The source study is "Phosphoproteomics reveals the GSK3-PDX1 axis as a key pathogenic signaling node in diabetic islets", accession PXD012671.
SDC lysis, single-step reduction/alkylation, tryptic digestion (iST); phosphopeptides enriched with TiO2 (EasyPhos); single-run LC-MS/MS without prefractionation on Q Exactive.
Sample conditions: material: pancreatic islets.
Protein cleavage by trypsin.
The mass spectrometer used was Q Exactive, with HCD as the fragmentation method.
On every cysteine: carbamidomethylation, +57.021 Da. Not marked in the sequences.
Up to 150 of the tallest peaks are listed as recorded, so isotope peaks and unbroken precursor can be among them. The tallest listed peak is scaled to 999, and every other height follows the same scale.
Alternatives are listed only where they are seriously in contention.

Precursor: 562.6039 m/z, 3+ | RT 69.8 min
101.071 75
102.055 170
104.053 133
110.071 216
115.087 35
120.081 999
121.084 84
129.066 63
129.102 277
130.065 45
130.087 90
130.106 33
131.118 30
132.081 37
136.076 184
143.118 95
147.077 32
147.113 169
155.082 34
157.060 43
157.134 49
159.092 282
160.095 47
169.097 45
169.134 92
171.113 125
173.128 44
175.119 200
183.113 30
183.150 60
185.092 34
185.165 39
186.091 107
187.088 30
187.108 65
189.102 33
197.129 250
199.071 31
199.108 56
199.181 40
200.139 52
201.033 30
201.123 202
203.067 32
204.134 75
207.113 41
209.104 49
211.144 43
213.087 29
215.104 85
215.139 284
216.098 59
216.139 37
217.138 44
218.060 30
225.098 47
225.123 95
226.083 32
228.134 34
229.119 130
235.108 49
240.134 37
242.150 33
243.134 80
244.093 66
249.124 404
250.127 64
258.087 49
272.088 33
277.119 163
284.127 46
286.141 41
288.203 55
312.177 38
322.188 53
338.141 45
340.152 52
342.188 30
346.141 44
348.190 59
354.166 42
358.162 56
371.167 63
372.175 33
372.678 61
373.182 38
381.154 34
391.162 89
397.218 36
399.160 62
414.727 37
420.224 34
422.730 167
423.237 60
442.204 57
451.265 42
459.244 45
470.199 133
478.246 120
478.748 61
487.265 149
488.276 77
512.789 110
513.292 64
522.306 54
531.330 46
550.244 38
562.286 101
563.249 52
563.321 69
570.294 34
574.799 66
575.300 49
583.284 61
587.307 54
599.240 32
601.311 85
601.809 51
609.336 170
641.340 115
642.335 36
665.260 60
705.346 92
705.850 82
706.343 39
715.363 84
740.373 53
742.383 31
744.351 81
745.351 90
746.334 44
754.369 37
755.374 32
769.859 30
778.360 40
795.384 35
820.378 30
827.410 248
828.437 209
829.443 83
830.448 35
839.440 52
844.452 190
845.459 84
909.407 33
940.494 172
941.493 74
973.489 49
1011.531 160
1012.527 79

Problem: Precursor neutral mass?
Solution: Applying (m/z − 1.00728) × 3 yields 1684.790 Da.

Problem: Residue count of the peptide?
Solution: Its length is 15 residues.

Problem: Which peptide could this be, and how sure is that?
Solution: FESSSHAISMSAYLR, probability 0.99

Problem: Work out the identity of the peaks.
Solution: 175.119 (y1); 288.203 (y2); 451.265 (y3); 522.306 (y4); 609.336 (y5); 740.373 (y6); 827.410 (y7); 940.494 (y8); 1011.531 (y9); 574.799 (y10++); 705.346 (y13++); 277.119 (b2); 338.141 (b6++); 346.141 (b3-H2O); 249.124 (a2); 322.188 (internal HAI); 348.190 (internal AYL); 399.160 (internal SSSH); 102.055 (imm. E); 104.053 (imm. M); 110.071 (imm. H); 120.081 (imm. F); 136.076 (imm. Y); 121.084 (imm. F iso1); 250.127 (a2 iso1); 575.300 (y10++ iso1); 705.850 (y13++ iso1); 941.493 (y8 iso1); 1012.527 (y9 iso1)

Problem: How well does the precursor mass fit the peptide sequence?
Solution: The theoretical m/z is 562.6032, which gives an error of +1.2 ppm.

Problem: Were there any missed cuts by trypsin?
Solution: Count: 0.

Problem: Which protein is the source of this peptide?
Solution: Exocyst complex component 4 (EXOC4, Q96A65, Homo sapiens), residues 444 to 458; it is shared, with other genes numbering 1.